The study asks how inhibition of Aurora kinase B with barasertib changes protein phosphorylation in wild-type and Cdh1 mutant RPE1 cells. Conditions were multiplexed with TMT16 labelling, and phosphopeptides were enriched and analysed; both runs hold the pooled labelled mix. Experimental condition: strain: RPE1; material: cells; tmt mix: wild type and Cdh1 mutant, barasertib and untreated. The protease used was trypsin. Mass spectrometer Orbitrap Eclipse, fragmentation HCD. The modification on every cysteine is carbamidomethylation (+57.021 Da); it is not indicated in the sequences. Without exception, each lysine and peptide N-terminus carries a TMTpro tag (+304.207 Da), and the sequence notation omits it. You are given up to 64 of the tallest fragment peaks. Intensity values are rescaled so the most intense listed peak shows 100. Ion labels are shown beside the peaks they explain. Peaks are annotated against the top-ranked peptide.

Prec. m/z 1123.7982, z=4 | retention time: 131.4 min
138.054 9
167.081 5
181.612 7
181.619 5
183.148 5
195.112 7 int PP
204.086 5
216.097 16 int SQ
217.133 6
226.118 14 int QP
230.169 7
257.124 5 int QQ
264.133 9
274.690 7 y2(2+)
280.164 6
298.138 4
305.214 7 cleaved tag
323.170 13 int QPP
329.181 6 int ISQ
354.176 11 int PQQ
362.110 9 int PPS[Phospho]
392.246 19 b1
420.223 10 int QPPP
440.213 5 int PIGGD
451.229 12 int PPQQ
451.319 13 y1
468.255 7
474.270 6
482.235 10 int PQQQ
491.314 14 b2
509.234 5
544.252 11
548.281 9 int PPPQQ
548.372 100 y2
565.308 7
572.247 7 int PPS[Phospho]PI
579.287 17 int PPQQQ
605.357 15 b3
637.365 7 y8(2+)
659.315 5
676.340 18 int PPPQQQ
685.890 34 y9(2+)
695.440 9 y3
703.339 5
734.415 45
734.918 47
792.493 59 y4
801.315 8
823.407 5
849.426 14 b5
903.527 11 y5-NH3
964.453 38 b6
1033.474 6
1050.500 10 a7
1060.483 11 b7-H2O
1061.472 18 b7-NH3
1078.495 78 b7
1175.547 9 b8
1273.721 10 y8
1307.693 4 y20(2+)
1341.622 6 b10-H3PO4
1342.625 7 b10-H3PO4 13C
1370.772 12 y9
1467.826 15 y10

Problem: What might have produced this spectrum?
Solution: SVNEDDNPPS[Phospho]PIGGDMMDSLISQLQPPPQQQPFPK
Conf.: 85%
Also possible: SVNEDDNPPSPIGGDMMDS[Phospho]LISQLQPPPQQQPFPK - 5%; SVNEDDNPPSPIGGDMMDSLIS[Phospho]QLQPPPQQQPFPK - 5%